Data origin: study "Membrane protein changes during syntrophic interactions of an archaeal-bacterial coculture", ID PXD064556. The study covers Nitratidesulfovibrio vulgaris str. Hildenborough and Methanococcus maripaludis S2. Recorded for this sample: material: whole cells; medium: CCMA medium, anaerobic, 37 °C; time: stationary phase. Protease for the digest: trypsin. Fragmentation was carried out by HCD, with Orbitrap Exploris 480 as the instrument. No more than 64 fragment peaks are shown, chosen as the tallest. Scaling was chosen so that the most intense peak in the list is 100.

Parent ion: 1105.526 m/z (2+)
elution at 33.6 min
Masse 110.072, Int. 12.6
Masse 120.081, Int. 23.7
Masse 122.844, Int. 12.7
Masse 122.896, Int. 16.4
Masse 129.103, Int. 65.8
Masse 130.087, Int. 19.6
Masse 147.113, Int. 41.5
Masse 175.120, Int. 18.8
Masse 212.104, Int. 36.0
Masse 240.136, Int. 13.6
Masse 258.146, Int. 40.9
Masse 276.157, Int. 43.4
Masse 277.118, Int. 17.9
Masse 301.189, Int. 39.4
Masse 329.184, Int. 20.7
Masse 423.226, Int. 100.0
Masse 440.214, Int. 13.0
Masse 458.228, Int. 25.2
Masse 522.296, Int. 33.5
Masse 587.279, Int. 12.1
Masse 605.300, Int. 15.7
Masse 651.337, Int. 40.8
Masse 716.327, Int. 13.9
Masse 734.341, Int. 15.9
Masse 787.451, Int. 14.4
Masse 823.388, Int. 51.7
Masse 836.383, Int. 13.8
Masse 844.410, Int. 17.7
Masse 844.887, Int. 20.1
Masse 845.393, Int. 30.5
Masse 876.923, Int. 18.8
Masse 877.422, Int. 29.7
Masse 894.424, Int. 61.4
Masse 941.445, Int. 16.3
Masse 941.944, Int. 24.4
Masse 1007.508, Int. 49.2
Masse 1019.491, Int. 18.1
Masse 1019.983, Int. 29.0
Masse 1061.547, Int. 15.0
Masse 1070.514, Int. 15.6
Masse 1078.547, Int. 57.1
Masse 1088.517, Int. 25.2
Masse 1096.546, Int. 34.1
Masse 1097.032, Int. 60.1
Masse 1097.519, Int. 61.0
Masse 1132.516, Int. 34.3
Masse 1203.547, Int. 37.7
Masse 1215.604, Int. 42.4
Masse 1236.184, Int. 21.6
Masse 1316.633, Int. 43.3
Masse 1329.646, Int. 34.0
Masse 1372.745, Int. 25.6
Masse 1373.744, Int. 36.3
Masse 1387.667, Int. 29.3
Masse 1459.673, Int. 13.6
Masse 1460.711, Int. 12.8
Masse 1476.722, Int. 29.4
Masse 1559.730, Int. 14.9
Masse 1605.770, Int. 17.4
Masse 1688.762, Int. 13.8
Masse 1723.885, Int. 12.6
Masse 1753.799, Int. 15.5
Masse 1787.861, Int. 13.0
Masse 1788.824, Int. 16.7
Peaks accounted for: [(147.113, "y1 +K"), (276.157, "y2 +E"), (423.226, "y3 +F"), (522.296, "y4 +V"), (651.337, "y5 +E"), (823.388, "y7 +GD"), (894.424, "y8 +A"), (1007.508, "y9 +L"), (1078.547, "y10 +A"), (1215.604, "y11 +H"), (1329.646, "y12 +N"), (1476.722, "y13 +F"), (1605.770, "y14 +E"), (876.923, "y15 2+ +F"), (941.445, "y16 2+ +E"), (1019.491, "y18 2+ +GV"), (329.184, "b4"), (458.228, "b5 +E"), (605.300, "b6 +F"), (734.341, "b7 +E"), (1132.516, "b10 +FNH"), (1203.547, "b11 +A"), (1316.633, "b12 +L"), (1387.667, "b13 +A"), (1559.730, "b15 +GD"), (1688.762, "b16 +E"), (844.887, "b16 2+"), (129.103, "y1-H2O"), (130.087, "y1-NH3"), (258.146, "y2-H2O"), (212.104, "b3-H2O"), (440.214, "b5-H2O"), (587.279, "b6-H2O"), (716.327, "b7-H2O"), (836.383, "b16-NH3 2+"), (301.189, "a4"), (277.118, "internal-EF"), (110.072, "imm. H"), (120.081, "imm. F"), (845.393, "b16 2+ iso1"), (877.422, "y15 2+ iso1"), (941.944, "y16 2+ iso1"), (1019.983, "y18 2+ iso1")]
Assignment: ATGVEFEFNHALAGDEVFEK
Match confidence: 99%
Lower-ranked matches: none
Mods: none; Share of listed intensity explained: 74%; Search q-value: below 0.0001; Residues the ladder does not order: A1-T2, G3-V4, G14-D15